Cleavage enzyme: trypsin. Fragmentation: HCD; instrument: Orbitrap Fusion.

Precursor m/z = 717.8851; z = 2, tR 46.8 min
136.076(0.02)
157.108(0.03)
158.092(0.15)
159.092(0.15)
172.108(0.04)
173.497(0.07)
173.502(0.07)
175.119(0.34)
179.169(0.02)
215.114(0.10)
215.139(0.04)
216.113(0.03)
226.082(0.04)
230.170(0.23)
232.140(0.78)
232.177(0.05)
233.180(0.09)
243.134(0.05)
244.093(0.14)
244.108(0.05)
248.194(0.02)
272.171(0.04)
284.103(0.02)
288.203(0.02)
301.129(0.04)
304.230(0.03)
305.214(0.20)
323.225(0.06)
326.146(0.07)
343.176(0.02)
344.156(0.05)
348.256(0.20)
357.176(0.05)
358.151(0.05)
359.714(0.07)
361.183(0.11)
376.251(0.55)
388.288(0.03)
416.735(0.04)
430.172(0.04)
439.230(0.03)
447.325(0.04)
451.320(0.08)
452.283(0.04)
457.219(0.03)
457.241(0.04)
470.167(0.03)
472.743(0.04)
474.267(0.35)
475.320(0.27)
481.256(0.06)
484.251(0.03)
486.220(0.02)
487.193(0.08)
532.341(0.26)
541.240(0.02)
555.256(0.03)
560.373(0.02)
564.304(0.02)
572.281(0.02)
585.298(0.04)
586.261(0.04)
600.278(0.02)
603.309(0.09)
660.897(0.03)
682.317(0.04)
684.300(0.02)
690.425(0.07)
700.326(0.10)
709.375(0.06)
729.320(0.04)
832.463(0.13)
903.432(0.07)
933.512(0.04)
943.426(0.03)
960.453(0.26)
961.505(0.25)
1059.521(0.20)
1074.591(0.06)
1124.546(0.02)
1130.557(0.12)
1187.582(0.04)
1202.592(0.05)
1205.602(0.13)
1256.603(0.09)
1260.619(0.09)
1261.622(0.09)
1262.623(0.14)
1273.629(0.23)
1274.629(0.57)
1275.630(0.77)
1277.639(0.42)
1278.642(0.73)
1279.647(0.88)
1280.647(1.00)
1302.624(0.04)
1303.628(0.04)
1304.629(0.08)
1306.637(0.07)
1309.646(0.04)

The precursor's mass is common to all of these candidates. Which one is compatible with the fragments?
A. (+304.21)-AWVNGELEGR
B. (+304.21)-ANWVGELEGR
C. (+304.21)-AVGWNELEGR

C, which is (+304.21)-AVGWNELEGR. Counting the matched b and y ions gives 10 for A, 10 for B and 14 for C.

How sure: 0.99
Ions assigned: y1-H2O 157.108; y1-NH3 158.092; immonium W 159.092; y1 175.119; y2-NH3 215.114; y2 232.140; whole tag 305.214; y3-H2O 343.176; y3-NH3 344.156; a1 348.256; internal NEL 357.176; internal GWN 358.151; y3 361.183; b1 376.251; internal WNE 430.172; a2 447.325; internal VGWN 457.219; y4-NH3 457.241; y4 474.267; b2 475.320; internal NELE 486.220; internal GWNE 487.193; b3 532.341; y5-H2O 585.298; y5 603.309; y6-NH3 700.326; precursor-NH3^2+ 709.375; b5 832.463; y7 903.432; a6 933.512; y8-NH3 943.426; y8 960.453; b6 961.505; y9 1059.521; b7 1074.591